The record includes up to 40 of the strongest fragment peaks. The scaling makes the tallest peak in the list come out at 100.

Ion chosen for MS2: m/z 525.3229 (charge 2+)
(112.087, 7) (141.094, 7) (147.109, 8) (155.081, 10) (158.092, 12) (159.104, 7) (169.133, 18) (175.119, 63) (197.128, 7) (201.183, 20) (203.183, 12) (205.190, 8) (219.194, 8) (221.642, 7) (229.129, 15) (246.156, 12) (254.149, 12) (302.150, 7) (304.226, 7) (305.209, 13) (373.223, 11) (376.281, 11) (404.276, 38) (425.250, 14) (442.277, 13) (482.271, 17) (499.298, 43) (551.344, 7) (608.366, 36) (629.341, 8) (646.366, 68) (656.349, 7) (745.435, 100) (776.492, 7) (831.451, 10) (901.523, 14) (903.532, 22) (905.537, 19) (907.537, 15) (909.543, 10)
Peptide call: (itraq8)-VFGPVAR - 0.98
Chemical formula: C42[13C]7H80N13[15N]O11; Backbone bonds with an ion: 5 of 6; Order not fixed by the main ion series: P4-V5
Peak annotations: 175.119 (y1) | 246.156 (y2) | 442.277 (y4) | 221.642 (y4^2) | 499.298 (y5) | 646.366 (y6) | 404.276 (b1) | 551.344 (b2) | 608.366 (b3) | 158.092 (y1-17) | 229.129 (y2-17) | 425.250 (y4-17) | 482.271 (y5-17) | 629.341 (y6-17) | 155.081 (internal GP) | 169.133 (internal PV-28) | 197.128 (internal PV) | 254.149 (internal GPV) | 302.150 (internal FGP) | 112.087 (imm. R-17)

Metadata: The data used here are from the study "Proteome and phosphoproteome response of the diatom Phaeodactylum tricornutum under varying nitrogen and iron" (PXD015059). Derived from Phaeodactylum tricornutum. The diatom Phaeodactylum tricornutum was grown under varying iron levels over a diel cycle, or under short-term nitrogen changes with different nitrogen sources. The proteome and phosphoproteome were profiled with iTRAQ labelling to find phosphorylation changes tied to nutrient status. Conditions of this sample: material: cells. enzyme=trypsin. The instrument used was LTQ Orbitrap Velos.